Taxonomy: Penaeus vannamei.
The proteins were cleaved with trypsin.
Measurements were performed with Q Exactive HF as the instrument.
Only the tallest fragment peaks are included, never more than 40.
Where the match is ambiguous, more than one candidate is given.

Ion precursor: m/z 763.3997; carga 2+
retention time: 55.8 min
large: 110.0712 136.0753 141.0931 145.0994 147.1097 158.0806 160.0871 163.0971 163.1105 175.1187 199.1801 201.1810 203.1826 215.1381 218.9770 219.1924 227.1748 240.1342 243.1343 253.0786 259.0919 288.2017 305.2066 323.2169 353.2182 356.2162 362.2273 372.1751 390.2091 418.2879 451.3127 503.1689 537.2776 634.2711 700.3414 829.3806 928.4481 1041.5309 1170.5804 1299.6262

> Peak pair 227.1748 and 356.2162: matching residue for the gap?
Observed difference: 129.0414. Matching residue: glutamate (E). Residue mass: 129.0426.

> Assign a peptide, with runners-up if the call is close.
ILEELVEYFSQR
Confidence in the match: confident, 99%

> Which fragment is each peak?
136.08 is immonium Y, 175.12 is y_1, 199.18 is a_2, 227.17 is b_2, 356.22 is b_3, 372.18 is int. LEE, 390.21 is y_3, 537.28 is y_4, 700.34 is y_5, 829.38 is y_6, 928.45 is y_7, 1041.53 is y_8, 1170.58 is y_9, 1299.63 is y_10

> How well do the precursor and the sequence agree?
Theoretical m/z = 763.3985, thus error = +1.6 ppm.

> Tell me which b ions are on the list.
b2 and b3.

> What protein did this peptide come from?
Uncharacterized protein (C7M84_000708, A0A423TVS3), residues 216 to 227.